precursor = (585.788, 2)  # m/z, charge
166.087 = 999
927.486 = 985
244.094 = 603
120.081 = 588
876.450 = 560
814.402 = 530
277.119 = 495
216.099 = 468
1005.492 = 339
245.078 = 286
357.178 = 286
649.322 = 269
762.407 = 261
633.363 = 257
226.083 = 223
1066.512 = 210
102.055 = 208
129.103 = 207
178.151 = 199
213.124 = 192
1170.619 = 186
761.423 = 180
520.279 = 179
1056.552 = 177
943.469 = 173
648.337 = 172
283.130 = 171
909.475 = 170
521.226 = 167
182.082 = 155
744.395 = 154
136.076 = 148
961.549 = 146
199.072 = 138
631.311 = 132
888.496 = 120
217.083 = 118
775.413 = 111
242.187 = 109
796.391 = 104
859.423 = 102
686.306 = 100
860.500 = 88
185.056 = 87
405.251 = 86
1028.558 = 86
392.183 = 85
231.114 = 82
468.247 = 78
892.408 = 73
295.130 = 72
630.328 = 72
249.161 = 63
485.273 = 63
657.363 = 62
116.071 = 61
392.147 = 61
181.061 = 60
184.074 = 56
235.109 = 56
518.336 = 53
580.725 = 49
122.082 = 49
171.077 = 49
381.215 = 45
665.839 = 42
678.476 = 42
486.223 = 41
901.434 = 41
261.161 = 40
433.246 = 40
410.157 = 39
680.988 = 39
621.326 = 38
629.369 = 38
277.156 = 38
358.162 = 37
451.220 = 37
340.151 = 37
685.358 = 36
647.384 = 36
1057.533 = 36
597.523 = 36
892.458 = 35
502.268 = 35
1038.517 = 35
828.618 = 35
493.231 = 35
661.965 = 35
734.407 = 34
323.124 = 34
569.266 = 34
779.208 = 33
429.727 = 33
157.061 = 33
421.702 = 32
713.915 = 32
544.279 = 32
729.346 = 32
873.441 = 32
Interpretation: NELKYLDEF, very high
Modified residues: none
Formula: C54H79N11O18
Monoisotopic mass: 1169.5605 Da
Explained intensity: 66%
Cleavages seen: 7 of 8
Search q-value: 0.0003
Order not fixed by the main ion series: N1-E2
Assignments: 102.055: E immonium | 120.081: F immonium | 136.076: Y immonium | 166.087: y1+ | 216.099: a2+ | 217.083: internal DE-CO | 226.083: b2-H2O+ | 242.187: internal LK | 244.094: b2+ | 245.078: internal DE | 249.161: internal YL-CO | 277.119: y2-H2O+ | 277.156: internal YL | 295.130: y2+ | 340.151: b3-NH3+ | 357.178: b3+ | 358.162: internal LDE | 381.215: b6++ | 392.147: y3-H2O+ | 392.183: internal YLD | 405.251: internal LKY | 410.157: y3+ | 429.727: b7-H2O++ | 468.247: b4-NH3+ | 485.273: b4+ | 518.336: internal LKYL | 520.279: internal KYLD | 521.226: internal YLDE | 630.328: b5-H2O+ | 631.311: b5-NH3+ | 648.337: b5+ | 686.306: y5+ | 744.395: b6-NH3+ | 761.423: b6+ | 796.391: y6-H2O+ | 814.402: y6+ | 859.423: b7-NH3+ | 876.450: b7+ | 909.475: y7-H2O+ | 927.486: y7+ | 1005.492: b8+ | 1038.517: y8-H2O+

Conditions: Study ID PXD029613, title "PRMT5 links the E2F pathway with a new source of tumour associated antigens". The biological material was derived from Homo sapiens. Sample details: strain: HCT116; material: colon cancer cells. The peptides under study were measured in the absence of a protease digestion step. Mass spectrometer: Orbitrap Fusion Lumos.